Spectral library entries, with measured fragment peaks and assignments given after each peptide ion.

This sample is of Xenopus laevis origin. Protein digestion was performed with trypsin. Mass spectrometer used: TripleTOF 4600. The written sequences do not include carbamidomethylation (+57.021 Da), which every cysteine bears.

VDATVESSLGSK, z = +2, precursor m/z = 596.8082
(215.108 30.8) <b2>|(270.124 10.9)|(286.135 27.2) <b3>|(291.170 15.5) <y3>
(369.186 12.4) <b4-H2O>|(382.184 10.2)|(387.202 10.6)|(404.254 15.0) <y4>
(429.225 8.0)|(486.253 10.2) <b5>|(578.310 32.7) <y6>|(606.320 8.0)
(689.354 15.5) <y7-H2O>|(707.362 100.0) <y7>|(806.434 81.0) <y8>|(834.384 5.3)
(901.456 5.3)|(907.479 20.4) <y9>|(908.496 35.4)|(916.450 5.3)
(949.450 5.3)|(958.499 5.4)|(960.475 8.0)|(960.501 10.2) <y10-H2O>
(978.528 47.3) <y10>|(1068.515 8.7)|(1075.578 13.5)|(1093.551 33.2) <y11>
(1094.576 5.3)|(1174.613 21.8)|(1192.644 32.4)|(1333.593 5.3)
How sure: secure, 99%

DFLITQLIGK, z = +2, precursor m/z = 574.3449
(204.135 13.6) <y2>|(217.108 3.9)|(218.088 4.5)|(227.169 3.2)
(230.116 13.6) <int TQ>|(235.107 96.9) <a2>|(242.111 3.4)|(246.076 3.9)
(263.103 70.8) <b2>|(304.131 3.2)|(305.140 3.9)|(310.204 3.2)
(317.216 18.4) <y3>|(325.189 13.2) <int ITQ-H2O>|(326.159 1.9)|(327.178 3.9)
(343.198 29.2) <int ITQ>|(376.189 40.5) <b3>|(411.262 3.2)|(423.224 2.8)
(430.303 17.5) <y4>|(432.251 2.3)|(438.271 5.2)|(443.292 5.4) <y8++>
(456.284 24.9) <int LITQ>|(458.315 2.7)|(489.283 7.8)|(524.348 4.1)
(541.360 8.4)|(552.360 4.5)|(558.374 9.1)|(569.368 14.6)
(570.342 3.6)|(587.329 2.6)|(602.429 2.1)|(606.388 2.8)
(654.401 2.1)|(659.375 4.1)|(659.417 100.0) <y6>|(665.449 3.3)
(683.423 2.8)|(718.375 3.9) <b6>|(754.476 4.7) <y7-H2O>|(772.506 91.6) <y7>
(804.510 1.3)|(811.559 1.3)|(813.442 1.9) <b7-H2O>|(820.470 1.3)
(831.494 7.8)|(858.502 1.9)|(867.550 2.8)|(867.575 3.2) <y8-H2O>
(869.609 1.2)|(883.747 1.9)|(885.588 54.5) <y8>|(904.434 1.3)
(944.539 1.3) <b8>|(1042.628 3.9)|(1129.712 2.6)
How sure: secure, 99%

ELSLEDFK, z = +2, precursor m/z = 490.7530
(215.139 19.9) <a2>|(225.119 11.8)|(243.139 8.1) <b2>|(245.091 3.7)
(276.158 6.3)|(294.185 39.1) <y2>|(312.158 16.3) <b3-H2O>|(330.151 3.9)
(379.233 18.2)|(397.255 6.4)|(407.233 3.7)|(409.211 24.3) <y3>
(425.231 9.3)|(427.194 3.7)|(445.198 5.6) <int SLED>|(454.255 2.2)
(461.150 1.9)|(473.223 2.0)|(473.794 2.0)|(520.248 15.3) <y4-H2O>
(538.258 72.7) <y4>|(564.266 2.9)|(614.798 1.9)|(633.348 1.9)
(651.340 25.8) <y5>|(669.321 1.9) <b6-H2O>|(720.370 5.1) <y6-H2O>|(738.372 11.9) <y6>
(738.377 100.0)
How sure: secure, 99%